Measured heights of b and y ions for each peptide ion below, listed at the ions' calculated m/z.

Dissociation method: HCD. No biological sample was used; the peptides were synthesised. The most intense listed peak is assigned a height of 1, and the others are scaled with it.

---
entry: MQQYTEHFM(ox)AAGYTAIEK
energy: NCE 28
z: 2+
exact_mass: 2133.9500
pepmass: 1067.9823
masses: [1217.587, 1070.519, 1065.446, 930.408, 923.483, 918.377, 781.409, 561.324, 389.239, 388.165, 276.155, 260.106]
heights: [0.667, 0.333, 0.667, 0.667, 0.667, 0.667, 0.667, 0.667, 0.667, 0.667, 1.000, 0.667]
annotation: ["y11", "y10", "b8", "b16++", "y9", "b7", "y7", "y5", "y3", "b3", "y2", "b2"]

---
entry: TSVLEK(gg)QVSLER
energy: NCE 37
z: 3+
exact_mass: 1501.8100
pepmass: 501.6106
masses: [1215.669, 1102.585, 1086.579, 973.543, 772.420, 731.405, 657.872, 608.338, 603.346, 530.282, 504.278, 487.275, 417.246, 401.239, 304.162, 288.155, 189.087, 175.119]
heights: [0.050, 0.180, 0.010, 0.220, 0.010, 0.500, 0.010, 0.030, 0.610, 0.020, 1.000, 0.100, 0.160, 0.030, 0.130, 0.070, 0.260, 0.230]
annotation: ["y9", "y8", "b9", "y7", "b6", "y6", "y10++", "y9++", "y5", "b5", "y4", "y7++", "y3", "b4", "y2", "b3", "b2", "y1"]

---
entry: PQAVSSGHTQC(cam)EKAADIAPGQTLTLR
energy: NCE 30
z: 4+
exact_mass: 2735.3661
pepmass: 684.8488
masses: [1282.548, 1255.700, 1184.663, 1069.636, 993.475, 956.552, 926.436, 890.918, 885.515, 865.416, 837.759, 834.376, 788.462, 776.862, 764.369, 741.344, 731.441, 705.825, 641.778, 627.310, 617.960, 603.382, 594.281, 556.586, 518.244, 502.335, 494.565, 483.256, 478.780, 443.261, 433.212, 396.224, 389.251, 382.688, 297.156, 288.203, 226.119, 175.119]
heights: [0.020, 0.010, 0.010, 0.020, 0.020, 0.140, 0.100, 0.050, 1.000, 0.010, 0.030, 0.100, 0.230, 0.110, 0.060, 0.080, 0.090, 0.030, 0.040, 0.010, 0.060, 0.160, 0.040, 0.140, 0.050, 0.080, 0.030, 0.020, 0.070, 0.670, 0.020, 0.060, 0.070, 0.030, 0.120, 0.020, 0.210, 0.030]
annotation: ["b12", "y12", "y11", "y10", "b10", "y9", "b18++", "b17++", "y8", "b9", "y24+++", "b16++", "y7", "b15++", "b8", "b14++", "y6", "b13++", "b12++", "b7", "b18+++", "y5", "b17+++", "b16+++", "b15+++", "y4", "b14+++", "b5", "y9++", "y8++", "b9++", "b4", "y3", "b8++", "b3", "y2", "b2", "y1"]

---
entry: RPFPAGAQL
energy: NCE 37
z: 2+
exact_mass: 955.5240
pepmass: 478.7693
masses: [825.437, 697.378, 626.341, 569.319, 498.282, 401.230, 349.193, 313.674, 285.163, 260.160, 254.161, 249.645, 132.102]
heights: [0.130, 0.390, 1.000, 0.150, 0.020, 0.220, 0.030, 0.070, 0.030, 0.040, 0.180, 0.070, 0.230]
annotation: ["b8", "b7", "b6", "b5", "b4", "b3", "b7++", "b6++", "b5++", "y2", "b2", "b4++", "y1"]

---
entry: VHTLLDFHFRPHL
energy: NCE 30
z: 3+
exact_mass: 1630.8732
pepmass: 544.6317
masses: [953.510, 806.442, 766.910, 750.897, 698.380, 679.377, 669.383, 647.856, 591.314, 534.772, 522.315, 477.259, 403.725, 366.214, 338.182, 269.161, 237.135, 132.102]
heights: [0.080, 0.150, 0.090, 0.070, 1.000, 0.140, 0.550, 0.180, 0.230, 0.130, 0.170, 0.770, 0.180, 0.090, 0.130, 0.110, 0.790, 0.600]
annotation: ["y7", "y6", "y12++", "b12++", "y11++", "b6", "y5", "y10++", "y9++", "y8++", "y4", "y7++", "y6++", "y3", "b3", "y2", "b2", "y1"]

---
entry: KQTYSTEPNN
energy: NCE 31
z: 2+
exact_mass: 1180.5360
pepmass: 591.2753
masses: [1049.490, 935.447, 838.394, 709.352, 608.304, 521.272, 473.199, 358.208, 344.156, 257.161, 247.104, 133.061]
heights: [0.120, 0.020, 0.700, 0.090, 0.050, 0.080, 0.020, 0.050, 1.000, 0.030, 0.130, 0.200]
annotation: ["b9", "b8", "b7", "b6", "b5", "b4", "y4", "b3", "y3", "b2", "y2", "y1"]

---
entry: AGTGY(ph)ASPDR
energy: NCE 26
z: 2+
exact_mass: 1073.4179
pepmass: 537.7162
masses: [1003.388, 946.367, 900.313, 845.319, 788.297, 688.234, 601.202, 545.268, 530.165, 502.198, 474.231, 473.687, 423.163, 394.652, 387.199, 290.146, 287.135, 230.114, 175.119, 129.066]
heights: [0.040, 0.070, 0.010, 0.700, 0.330, 0.050, 0.040, 0.530, 0.110, 0.240, 0.310, 1.000, 0.360, 0.020, 0.450, 0.010, 0.040, 0.150, 0.130, 0.050]
annotation: ["y9", "y8", "b9", "y7", "y6", "b7", "b6", "y5", "b5", "y9++", "y4", "y8++", "y7++", "y6++", "y3", "y2", "b4", "b3", "y1", "b2"]

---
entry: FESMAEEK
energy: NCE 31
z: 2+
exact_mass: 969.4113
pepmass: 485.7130
masses: [823.350, 694.308, 607.276, 476.235, 405.198, 364.150, 277.118, 276.155, 147.113]
heights: [0.250, 1.000, 0.100, 0.190, 0.070, 0.040, 0.270, 0.180, 0.040]
annotation: ["y7", "y6", "y5", "y4", "y3", "b3", "b2", "y2", "y1"]

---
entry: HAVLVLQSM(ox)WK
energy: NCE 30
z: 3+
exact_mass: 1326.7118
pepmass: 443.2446
masses: [808.402, 695.318, 633.408, 591.310, 567.260, 520.324, 480.228, 421.256, 404.705, 333.192, 317.208, 308.172, 209.103, 147.113]
heights: [0.160, 0.340, 0.100, 0.040, 0.480, 0.950, 0.070, 1.000, 0.020, 0.200, 0.010, 0.390, 0.280, 0.100]
annotation: ["y6", "y5", "b6", "b10++", "y4", "b5", "y3", "b4", "y6++", "y2", "b6++", "b3", "b2", "y1"]

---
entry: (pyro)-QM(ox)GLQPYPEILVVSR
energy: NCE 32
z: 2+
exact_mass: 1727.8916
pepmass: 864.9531
masses: [1300.726, 1172.667, 1075.615, 912.551, 815.499, 686.456, 573.372, 557.239, 460.288, 456.779, 429.180, 361.219, 316.096, 262.151, 259.075, 175.119]
heights: [0.040, 1.000, 0.040, 0.320, 0.020, 0.040, 0.050, 0.080, 0.040, 0.050, 0.230, 0.050, 0.560, 0.050, 0.090, 0.040]
annotation: ["y11", "y10", "y9", "y8", "y7", "y6", "y5", "b5", "y4", "y8++", "b4", "y3", "b3", "y2", "b2", "y1"]

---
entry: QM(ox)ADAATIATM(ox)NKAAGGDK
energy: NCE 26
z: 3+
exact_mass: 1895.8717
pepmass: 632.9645
masses: [1079.515, 1008.478, 907.430, 811.396, 775.878, 760.395, 718.364, 682.846, 647.327, 596.803, 540.261, 518.257, 504.743, 454.219, 447.220, 376.183, 276.101, 147.113]
heights: [0.125, 0.094, 0.031, 1.000, 0.531, 0.062, 0.531, 0.719, 0.625, 0.250, 0.344, 0.062, 0.125, 0.062, 0.031, 0.062, 0.094, 0.062]
annotation: ["y11", "y10", "y9", "y17++", "y16++", "y8", "y15++", "y14++", "y13++", "y12++", "y11++", "y6", "y10++", "y9++", "y5", "y4", "b2", "y1"]

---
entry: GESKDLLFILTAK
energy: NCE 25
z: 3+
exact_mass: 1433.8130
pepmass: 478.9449
masses: [1033.629, 1003.546, 890.462, 805.518, 743.393, 692.434, 630.309, 624.882, 545.366, 517.225, 445.735, 432.282, 403.263, 402.198, 372.200, 346.721, 319.198, 315.658, 273.186, 218.150, 216.644, 187.071, 147.113]
heights: [0.030, 0.060, 0.400, 0.040, 0.650, 1.000, 0.770, 0.260, 0.720, 0.050, 0.040, 0.740, 0.020, 0.010, 0.040, 0.300, 0.260, 0.030, 0.110, 0.070, 0.020, 0.090, 0.040]
annotation: ["y9", "b9", "b8", "y7", "b7", "y6", "b6", "y11++", "y5", "b5", "b8++", "y4", "y7++", "b4", "b7++", "y6++", "y3", "b6++", "y5++", "y2", "y4++", "b2", "y1"]

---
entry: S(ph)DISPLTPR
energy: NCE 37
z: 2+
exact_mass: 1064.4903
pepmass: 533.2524
masses: [898.499, 783.472, 670.388, 583.356, 486.303, 396.117, 373.219, 335.698, 292.182, 283.033, 272.172, 175.119]
heights: [0.010, 0.070, 1.000, 0.950, 0.120, 0.080, 0.120, 0.020, 0.190, 0.040, 0.170, 0.050]
annotation: ["y8", "y7", "y6", "y5", "y4", "b3", "y3", "y6++", "y5++", "b2", "y2", "y1"]